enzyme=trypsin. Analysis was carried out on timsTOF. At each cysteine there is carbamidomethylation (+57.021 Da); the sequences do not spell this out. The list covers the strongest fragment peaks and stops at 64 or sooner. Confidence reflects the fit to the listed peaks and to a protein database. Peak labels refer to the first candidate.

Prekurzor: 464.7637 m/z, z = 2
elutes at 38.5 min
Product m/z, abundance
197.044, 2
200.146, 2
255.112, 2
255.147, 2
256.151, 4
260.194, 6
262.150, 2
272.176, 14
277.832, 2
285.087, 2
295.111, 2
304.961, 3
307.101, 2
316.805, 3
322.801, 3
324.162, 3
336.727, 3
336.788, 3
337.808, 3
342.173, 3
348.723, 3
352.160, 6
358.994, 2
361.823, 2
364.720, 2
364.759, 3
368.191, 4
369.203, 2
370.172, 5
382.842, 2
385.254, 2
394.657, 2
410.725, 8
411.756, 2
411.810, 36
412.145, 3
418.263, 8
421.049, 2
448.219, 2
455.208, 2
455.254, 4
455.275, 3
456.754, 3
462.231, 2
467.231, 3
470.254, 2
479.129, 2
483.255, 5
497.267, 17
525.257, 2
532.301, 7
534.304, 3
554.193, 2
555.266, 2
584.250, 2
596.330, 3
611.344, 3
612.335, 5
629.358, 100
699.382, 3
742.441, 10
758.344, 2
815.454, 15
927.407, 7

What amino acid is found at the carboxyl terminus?
K = lysine.

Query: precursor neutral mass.
In daltons, 927.513, from (m/z − 1.00728) × 2.

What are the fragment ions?
260.194: y2 +LK | 418.263: y4 +GT | 532.301: y5 +N | 629.358: y6 +P | 742.441: y7 +L | 611.344: y6-H2O | 612.335: y6-NH3 | 272.176: a2 | 370.172: int(PNGT) | 483.255: int(PNGTL)

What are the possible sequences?
WLPNGTLK [99%]

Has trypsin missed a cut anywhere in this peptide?
No, none.